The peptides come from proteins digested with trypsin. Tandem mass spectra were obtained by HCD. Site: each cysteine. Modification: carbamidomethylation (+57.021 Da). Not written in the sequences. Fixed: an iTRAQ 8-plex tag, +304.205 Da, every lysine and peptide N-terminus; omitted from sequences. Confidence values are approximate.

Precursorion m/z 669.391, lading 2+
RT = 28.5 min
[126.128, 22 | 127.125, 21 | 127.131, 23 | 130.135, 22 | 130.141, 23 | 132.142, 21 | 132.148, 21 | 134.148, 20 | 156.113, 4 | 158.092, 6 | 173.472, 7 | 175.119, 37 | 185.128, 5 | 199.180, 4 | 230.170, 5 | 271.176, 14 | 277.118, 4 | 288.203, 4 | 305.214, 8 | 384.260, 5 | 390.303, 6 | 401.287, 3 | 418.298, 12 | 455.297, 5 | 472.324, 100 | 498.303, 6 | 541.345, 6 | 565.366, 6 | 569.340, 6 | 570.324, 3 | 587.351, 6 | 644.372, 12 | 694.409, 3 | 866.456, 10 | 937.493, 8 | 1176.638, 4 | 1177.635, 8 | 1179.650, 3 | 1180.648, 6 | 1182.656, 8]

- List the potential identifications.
  LQFDEILR
Assignment confidence: confident

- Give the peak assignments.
  y1 = 175.12; y2 = 288.20; y3 = 401.29; b1 = 418.30; b5 = 937.49; y1-NH3 = 158.09; y2-NH3 = 271.18; y3-NH3 = 384.26; a1 = 390.30; intact tag = 305.21

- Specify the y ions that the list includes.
  y1, y2 and y3.

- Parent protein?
  Biotin synthase, mitochondrial (BIO2, P32451), residues 292 to 299.

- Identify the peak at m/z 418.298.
  The peak at m/z 418.298 is b1: the first residue (L), charge 1+.

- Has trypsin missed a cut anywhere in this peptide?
  No.